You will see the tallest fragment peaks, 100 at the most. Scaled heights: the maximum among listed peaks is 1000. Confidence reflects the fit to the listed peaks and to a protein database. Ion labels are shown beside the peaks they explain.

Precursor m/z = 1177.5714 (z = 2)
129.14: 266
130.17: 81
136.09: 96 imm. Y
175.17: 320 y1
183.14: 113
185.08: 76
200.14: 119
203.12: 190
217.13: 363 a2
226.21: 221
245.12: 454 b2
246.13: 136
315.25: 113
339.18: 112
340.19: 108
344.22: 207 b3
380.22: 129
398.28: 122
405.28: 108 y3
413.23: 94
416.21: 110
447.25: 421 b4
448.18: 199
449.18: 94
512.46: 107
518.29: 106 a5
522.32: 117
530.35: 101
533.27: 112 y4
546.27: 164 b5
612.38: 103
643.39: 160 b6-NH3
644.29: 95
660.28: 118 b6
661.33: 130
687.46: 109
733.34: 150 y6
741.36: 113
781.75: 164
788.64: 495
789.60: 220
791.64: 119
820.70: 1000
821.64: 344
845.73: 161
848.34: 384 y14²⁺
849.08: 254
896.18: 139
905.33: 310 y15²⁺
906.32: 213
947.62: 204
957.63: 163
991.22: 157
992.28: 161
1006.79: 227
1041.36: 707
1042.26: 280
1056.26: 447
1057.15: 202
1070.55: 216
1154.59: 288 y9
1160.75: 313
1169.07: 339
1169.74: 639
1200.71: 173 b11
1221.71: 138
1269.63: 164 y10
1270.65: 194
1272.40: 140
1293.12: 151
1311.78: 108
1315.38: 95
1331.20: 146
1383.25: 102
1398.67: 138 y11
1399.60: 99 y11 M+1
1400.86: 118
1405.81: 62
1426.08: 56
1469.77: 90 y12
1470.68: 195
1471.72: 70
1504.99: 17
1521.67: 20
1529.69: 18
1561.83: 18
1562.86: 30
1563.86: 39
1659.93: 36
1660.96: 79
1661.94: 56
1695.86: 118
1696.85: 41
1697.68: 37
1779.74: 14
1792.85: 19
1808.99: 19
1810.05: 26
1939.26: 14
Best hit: MIVCVNPKAEDYEESLQVMR
Posterior probability: 0.90
Molecular formula: C100H164N26O33S3; Bond coverage: 13 of 19; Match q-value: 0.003; Protein: Kinesin-like protein KIF23 (Kif23, E9Q5G3); Residues: 409-428; Protein's organism: Mus musculus; Observed mass: 2353.128 Da; Residues whose order the peaks leave open: M1-I2, P7-K8, Y12-E14, S15-L16, V18-M19

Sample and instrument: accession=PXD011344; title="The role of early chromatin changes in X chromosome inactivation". The analysed material came from Mus musculus. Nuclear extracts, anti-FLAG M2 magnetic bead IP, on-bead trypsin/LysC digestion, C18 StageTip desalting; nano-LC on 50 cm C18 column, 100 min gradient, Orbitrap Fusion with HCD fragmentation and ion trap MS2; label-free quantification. Experimental condition: strain: TX1072 female embryonic stem cell line or derived clone; material: embryonic stem cell nuclear extract; extract: anti-FLAG immunoprecipitation, on-bead digest. Proteolysis was carried out with trypsin. For these measurements the instrument was Orbitrap Fusion and fragmentation was done by HCD. Fragment tolerance: 0.5 m/z.